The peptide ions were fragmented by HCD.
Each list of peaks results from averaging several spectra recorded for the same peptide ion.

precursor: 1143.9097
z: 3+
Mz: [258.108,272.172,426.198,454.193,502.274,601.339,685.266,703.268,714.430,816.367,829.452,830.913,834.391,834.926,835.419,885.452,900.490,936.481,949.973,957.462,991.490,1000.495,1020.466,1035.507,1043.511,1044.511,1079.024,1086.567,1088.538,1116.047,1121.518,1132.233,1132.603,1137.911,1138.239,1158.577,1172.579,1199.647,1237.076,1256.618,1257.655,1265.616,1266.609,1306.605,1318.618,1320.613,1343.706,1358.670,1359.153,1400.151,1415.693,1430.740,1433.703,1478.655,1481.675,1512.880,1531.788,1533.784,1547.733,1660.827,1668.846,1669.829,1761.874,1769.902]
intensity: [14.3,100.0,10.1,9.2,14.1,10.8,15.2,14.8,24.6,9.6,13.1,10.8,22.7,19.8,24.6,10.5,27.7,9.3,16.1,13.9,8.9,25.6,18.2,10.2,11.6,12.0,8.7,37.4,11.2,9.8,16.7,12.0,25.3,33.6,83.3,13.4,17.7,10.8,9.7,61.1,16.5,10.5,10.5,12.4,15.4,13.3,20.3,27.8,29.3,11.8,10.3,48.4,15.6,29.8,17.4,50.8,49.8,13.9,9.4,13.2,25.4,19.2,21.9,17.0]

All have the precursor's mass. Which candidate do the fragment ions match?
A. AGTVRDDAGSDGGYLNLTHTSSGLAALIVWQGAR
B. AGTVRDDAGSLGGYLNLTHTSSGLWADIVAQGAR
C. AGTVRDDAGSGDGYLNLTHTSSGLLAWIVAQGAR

Which one? B, AGTVRDDAGSLGGYLNLTHTSSGLWADIVAQGAR. Ion types: b and y; matched: 3 for A, 26 for B and 8 for C.

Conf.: very high, 99%
Assigned peaks:
502.274	y5+
601.339	y6+ +V
714.430	y7+ +I
829.452	y8+ +D
900.490	y9+ +A
1086.567	y10+ +W
1199.647	y11+ +L
1343.706	y13+ +SG
1430.740	y14+ +S
1531.788	y15+ +T
1668.846	y16+ +H
834.926	y16++
1769.902	y17+ +T
885.452	y17++
1043.511	b11+
1320.613	b14+ +GGY
1433.703	b15+ +L
1547.733	b16+ +N
1660.827	b17+ +L
830.913	b17++
1761.874	b18+ +T
949.973	b19++ +H
1000.495	b20++ +T
1116.047	b23++ +SSG
1172.579	b24++ +L
1265.616	b25++ +W
991.490	b20-H2O++
1035.507	b21-NH3++
1079.024	b22-NH3++
1256.618	b25-H2O++
1137.911	p-H2O+++
1138.239	p-NH3+++
835.419	y16++ isotope
1044.511	b11+ isotope
1669.829	y16+ isotope